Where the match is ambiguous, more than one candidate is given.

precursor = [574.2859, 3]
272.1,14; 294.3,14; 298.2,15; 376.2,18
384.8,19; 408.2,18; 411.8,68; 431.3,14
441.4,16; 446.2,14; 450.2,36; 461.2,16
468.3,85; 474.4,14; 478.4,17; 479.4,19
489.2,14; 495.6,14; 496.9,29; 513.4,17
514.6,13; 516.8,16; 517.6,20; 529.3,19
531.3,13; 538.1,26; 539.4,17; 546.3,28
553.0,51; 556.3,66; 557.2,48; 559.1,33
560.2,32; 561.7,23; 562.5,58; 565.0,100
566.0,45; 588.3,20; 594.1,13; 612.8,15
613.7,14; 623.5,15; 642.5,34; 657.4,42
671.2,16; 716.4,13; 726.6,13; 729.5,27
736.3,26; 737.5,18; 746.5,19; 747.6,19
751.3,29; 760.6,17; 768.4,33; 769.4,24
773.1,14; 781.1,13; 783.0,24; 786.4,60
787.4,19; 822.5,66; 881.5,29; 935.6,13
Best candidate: MSLQQYALGSYAFNK, probability 99%
Chemical formula: C78H117N19O23S
Calculated mass: 1719.8290 Da
Precursor error: +4.0 ppm
Bond coverage: 8 of 14
Residues whose order the peaks leave open: M1-Q5, F13-K15
Assigned peaks: b8++ = 468.3; b7++ = 411.8; b7 = 822.5; y7 = 786.4; b12++ = 657.4; y8++ = 450.2; y5 = 642.5; b9++ = 496.9; b6 = 751.3; y6 = 729.5; b5 = 588.3; y4 = 479.4; y7 isotope = 787.4; y3 = 408.2; b8 = 935.6

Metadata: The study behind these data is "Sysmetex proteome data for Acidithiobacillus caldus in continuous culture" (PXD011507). The sample originates from Acidithiobacillus caldus. Reference proteome of the acidophilic sulfur-oxidising bacterium Acidithiobacillus caldus grown axenically in continuous culture, part of a biomining project studying planktonic and biofilm cells of single and mixed acidophile cultures on chalcopyrite. Recorded for this sample: strain: DSM 8584; genome: GCF_000175575.2; setting: axenic continuous culture, 38 °C; medium: Mackintosh basal salt medium with 5 mM potassium tetrathionate, pH 2.0. Proteins were proteolysed with trypsin. MS2 spectra: CID, acquired on LTQ Orbitrap Elite. Fragment tolerance: 0.5 m/z.